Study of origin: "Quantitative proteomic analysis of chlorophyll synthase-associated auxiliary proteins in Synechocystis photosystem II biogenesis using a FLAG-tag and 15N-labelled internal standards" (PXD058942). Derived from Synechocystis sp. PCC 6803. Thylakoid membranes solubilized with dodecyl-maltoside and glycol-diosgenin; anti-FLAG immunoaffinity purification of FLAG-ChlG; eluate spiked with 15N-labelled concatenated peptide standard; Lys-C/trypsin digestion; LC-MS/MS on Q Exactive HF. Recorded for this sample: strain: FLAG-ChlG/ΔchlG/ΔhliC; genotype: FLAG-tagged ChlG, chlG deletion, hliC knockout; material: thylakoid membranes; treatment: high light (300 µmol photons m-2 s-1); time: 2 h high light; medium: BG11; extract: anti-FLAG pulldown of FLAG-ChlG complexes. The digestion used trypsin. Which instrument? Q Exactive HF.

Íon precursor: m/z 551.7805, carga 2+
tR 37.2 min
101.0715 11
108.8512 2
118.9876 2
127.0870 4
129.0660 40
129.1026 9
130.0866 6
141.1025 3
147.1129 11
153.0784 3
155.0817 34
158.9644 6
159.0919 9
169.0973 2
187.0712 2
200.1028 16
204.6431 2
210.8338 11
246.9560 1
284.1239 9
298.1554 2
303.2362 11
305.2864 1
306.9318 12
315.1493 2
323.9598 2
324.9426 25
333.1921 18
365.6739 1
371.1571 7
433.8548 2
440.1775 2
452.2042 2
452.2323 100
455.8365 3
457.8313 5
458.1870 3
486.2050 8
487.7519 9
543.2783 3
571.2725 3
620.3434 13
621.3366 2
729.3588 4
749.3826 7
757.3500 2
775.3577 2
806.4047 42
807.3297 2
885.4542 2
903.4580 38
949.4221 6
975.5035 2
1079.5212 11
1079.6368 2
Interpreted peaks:
147.1129: y1 +K
333.1921: y2 +W
620.3434: y5 +SSI
749.3826: y6 +E
806.4047: y7 +G
903.4580: y8 +P
452.2323: y8²⁺
487.7519: y9²⁺ +A
129.0660: b2 +GA
200.1028: b3 +A
129.1026: y1-H2O
130.0866: y1-NH3
885.4542: y8-H2O
101.0715: a2
127.0870: PG-CO internal
141.1025: AP-CO internal
155.0817: PG internal
169.0973: AP internal
187.0712: GE internal
284.1239: PGE internal
371.1571: PGES internal
458.1870: PGESS internal
571.2725: PGESSI internal
159.0919: Imm-W
Possible sequences:
- GAAPGESSIWK, probability 0.99
Elemental formula: C49H75N13O16
Mass error: +0.9 ppm
Cleavages seen: 7 of 10
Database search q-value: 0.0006
Source protein: Chlorophyll a synthase (chlG, Q55145)
Species: Synechocystis sp.
Precursor neutral mass: 1101.546 Da
Stretches of unproven order: G1-A2, S7-I9